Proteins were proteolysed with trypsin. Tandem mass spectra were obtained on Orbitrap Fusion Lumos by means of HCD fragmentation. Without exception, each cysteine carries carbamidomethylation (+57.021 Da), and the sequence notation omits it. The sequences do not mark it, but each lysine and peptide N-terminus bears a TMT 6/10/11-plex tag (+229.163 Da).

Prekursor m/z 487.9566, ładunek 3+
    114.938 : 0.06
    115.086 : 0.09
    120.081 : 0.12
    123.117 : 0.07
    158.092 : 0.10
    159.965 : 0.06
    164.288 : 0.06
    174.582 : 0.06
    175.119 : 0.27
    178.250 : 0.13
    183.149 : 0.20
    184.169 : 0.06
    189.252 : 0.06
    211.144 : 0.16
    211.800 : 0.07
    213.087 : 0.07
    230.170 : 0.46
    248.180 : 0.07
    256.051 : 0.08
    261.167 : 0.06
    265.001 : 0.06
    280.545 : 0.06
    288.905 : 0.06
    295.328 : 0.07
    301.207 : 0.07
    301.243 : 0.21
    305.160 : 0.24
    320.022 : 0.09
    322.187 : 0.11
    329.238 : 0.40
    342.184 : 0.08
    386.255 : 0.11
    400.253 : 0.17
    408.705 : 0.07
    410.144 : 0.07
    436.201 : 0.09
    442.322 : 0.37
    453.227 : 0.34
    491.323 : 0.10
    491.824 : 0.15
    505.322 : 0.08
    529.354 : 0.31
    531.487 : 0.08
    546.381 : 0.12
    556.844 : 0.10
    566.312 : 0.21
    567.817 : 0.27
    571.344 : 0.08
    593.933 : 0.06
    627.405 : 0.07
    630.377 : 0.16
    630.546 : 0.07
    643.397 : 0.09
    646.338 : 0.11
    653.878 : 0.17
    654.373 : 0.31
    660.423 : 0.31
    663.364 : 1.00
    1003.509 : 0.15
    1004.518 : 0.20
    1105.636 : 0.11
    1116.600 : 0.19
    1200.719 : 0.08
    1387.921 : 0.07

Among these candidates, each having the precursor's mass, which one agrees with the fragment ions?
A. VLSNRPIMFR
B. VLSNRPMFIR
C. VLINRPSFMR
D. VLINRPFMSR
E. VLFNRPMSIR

A.

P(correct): 0.99
Matched peaks: 663.364 y5, 230.170 whole tag, 329.238 b1, 442.322 b2, 453.227 y3, 529.354 b3, 175.119 y1, 305.160 y2-NH3, 301.243 a1, 566.312 y4, 183.149 PI-CO internal, 1116.600 y9-NH3, 400.253 b5++, 211.144 PI internal, 1003.509 y8-NH3, 120.081 imm. F, 322.187 y2, 646.338 y5-NH3, 158.092 y1-NH3, 436.201 y3-NH3, 643.397 b4, 342.184 PIM internal, 505.322 b7++